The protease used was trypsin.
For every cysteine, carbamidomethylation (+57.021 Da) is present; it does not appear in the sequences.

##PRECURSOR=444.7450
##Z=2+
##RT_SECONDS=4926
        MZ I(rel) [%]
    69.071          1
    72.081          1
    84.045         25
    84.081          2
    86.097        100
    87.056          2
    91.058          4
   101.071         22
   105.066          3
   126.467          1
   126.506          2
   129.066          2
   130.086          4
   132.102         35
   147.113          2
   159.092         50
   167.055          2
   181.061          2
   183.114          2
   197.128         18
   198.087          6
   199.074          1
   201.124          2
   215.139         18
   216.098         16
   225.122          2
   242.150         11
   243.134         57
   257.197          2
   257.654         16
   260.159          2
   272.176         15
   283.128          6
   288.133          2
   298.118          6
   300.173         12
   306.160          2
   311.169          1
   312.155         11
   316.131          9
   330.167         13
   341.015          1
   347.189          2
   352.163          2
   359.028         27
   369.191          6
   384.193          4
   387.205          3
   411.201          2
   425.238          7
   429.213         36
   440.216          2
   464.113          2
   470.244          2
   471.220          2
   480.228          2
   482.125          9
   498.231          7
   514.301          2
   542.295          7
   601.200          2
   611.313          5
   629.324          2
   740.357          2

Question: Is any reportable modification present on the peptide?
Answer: The answer is no.

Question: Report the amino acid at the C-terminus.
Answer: Leucine or isoleucine, written L/I.

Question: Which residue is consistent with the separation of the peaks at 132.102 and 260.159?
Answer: The two peaks differ by 128.057; this matches glutamine (Q), residue mass 128.059.

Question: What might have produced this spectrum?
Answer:
  IEWLSQL: 95%

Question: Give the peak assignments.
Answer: 132.10 [y1], 260.16 [y2], 347.19 [y3], 243.13 [b2], 429.21 [b3], 542.30 [b4], 629.32 [b5], 242.15 [y2-H2O], 330.17 [y3-NH3], 225.12 [b2-H2O], 411.20 [b3-H2O], 611.31 [b5-H2O], 740.36 [b6-NH3], 215.14 [a2], 514.30 [a4], 183.11 [internal-LS-H2O], 198.09 [internal-SQ-H2O], 201.12 [internal-LS], 216.10 [internal-SQ], 288.13 [internal-EW-CO], 298.12 [internal-EW-H2O], 316.13 [internal-EW], 84.05 [E-H2O immonium], 86.10 [L/I immonium], 101.07 [Q immonium], 159.09 [W immonium]

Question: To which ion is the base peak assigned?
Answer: Assignment for m/z 86.097: L/I immonium, i.e. the immonium ion of leucine or isoleucine.

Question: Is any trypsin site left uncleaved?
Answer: No site was missed.

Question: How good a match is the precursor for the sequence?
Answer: Referenced to the computed m/z of 444.7449, the error is +0.2 ppm.

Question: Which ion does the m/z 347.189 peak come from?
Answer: Assignment for m/z 347.189: y3, i.e. the last 3 residues (SQL), charge 1+.